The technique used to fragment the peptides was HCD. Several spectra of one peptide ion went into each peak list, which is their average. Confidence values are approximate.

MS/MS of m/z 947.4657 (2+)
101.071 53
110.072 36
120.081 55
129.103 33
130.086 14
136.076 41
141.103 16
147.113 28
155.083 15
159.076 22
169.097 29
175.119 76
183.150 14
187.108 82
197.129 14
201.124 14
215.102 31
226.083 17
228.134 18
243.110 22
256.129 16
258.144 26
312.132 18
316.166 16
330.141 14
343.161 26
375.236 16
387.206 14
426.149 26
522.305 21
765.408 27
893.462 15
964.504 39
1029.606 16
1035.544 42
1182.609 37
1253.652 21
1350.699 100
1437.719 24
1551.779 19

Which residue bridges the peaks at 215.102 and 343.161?
The gap is 128.059, which matches glutamine (Q), residue mass 128.059.

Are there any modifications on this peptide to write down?
No.

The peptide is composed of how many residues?
Number of residues: 17.

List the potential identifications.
{"DVQNSPAFAAQGWFLSR": "99%"}

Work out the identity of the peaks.
y1+ (175.119), y3+ (375.236), y4+ (522.305), y6+ (765.408), y7+ (893.462), y8+ (964.504), y9+ (1035.544), y10+ (1182.609), y11+ (1253.652), y12+ (1350.699), y13+ (1437.719), y14+ (1551.779), b2+ (215.102), b3+ (343.161), a2+ (187.108), int. PA-CO (141.103), int. PA (169.097), int. LS (201.124), int. VQ (228.134), int. QN (243.110), int. SPA (256.129), int. QNS-H2O (312.132), int. PAF (316.166), int. QNS (330.141), int. PAFA (387.206), imm(Q) (101.071), imm(F) (120.081)

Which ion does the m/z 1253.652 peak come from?
The ion y11+ gives the peak at m/z 1253.652; it corresponds to the last 11 residues (AFAAQGWFLSR), charge 1+.

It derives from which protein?
Cyclic di-GMP phosphodiesterase PdeH (pdeH, P37646), residues 225 to 241.